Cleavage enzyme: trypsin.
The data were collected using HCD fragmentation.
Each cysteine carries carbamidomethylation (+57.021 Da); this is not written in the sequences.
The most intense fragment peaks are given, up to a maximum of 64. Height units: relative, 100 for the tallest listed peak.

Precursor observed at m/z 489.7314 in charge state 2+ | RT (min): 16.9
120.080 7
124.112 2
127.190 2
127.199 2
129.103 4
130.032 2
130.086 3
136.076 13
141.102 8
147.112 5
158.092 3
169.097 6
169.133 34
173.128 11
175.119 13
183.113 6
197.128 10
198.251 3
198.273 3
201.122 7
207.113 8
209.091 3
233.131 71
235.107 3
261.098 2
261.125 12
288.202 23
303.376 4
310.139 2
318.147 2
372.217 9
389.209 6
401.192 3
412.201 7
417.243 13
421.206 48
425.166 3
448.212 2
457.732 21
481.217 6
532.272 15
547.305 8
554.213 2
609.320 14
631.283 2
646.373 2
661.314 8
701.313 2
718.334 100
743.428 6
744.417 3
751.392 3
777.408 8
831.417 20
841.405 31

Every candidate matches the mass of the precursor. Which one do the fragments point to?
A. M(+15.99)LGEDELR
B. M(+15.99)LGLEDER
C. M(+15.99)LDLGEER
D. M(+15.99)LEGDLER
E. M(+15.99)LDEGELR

Choice A (M(+15.99)LGEDELR).

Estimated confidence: 99%
Identified fragments:
  175.12 y1
  288.20 y2
  417.24 y3
  532.27 y4
  661.31 y5
  718.33 y6
  831.42 y7
  261.13 b2
  318.15 b3
  158.09 y1-NH3
  701.31 y6-NH3
  197.13 b2-CH4SO
  233.13 a2
  457.73 precursor-CH4SO^2
  481.22 precursor-NH3^2